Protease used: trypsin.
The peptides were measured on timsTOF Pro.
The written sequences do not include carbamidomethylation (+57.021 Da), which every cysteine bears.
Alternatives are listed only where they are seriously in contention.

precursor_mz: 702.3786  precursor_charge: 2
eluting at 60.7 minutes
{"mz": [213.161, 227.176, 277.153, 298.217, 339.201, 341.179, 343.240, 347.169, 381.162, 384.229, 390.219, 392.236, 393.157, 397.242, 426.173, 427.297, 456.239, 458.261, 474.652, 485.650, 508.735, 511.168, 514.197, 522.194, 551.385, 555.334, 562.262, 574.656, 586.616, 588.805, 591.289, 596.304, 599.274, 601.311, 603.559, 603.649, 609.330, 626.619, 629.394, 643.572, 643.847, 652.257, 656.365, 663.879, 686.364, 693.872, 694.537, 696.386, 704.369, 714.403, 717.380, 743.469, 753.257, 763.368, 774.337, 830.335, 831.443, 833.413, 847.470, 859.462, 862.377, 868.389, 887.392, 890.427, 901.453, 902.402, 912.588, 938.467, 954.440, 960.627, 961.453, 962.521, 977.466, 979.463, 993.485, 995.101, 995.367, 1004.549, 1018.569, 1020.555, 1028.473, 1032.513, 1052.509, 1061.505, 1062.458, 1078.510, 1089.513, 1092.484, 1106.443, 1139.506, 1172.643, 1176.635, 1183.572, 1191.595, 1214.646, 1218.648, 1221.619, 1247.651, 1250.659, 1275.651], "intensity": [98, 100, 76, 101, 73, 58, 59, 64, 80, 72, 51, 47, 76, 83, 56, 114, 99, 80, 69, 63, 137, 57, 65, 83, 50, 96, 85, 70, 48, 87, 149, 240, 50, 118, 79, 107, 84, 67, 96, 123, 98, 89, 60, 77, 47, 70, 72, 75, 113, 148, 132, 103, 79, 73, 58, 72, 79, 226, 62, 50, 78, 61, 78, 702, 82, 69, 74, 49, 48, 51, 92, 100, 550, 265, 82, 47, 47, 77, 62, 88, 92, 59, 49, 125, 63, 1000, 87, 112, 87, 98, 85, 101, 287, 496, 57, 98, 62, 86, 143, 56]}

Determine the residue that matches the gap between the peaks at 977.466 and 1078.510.
Peak-to-peak difference 101.044; matches threonine (T), residue mass 101.048.

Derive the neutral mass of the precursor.
Mass (neutral) 1402.743 Da, computed as (m/z − 1.00728) × 2.

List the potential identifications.
* VLITSGELSNWGK - near certain

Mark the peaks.
390.22: y3, 591.29: y5, 704.37: y6, 833.41: y7, 890.43: y8, 977.47: y9, 1078.51: y10, 1191.60: y11, 596.30: y11^2, 213.16: b2, 427.30: b4, 686.36: y6-H2O, 1061.51: y10-NH3, 643.85: y12-H2O^2, 693.87: precursor-NH3^2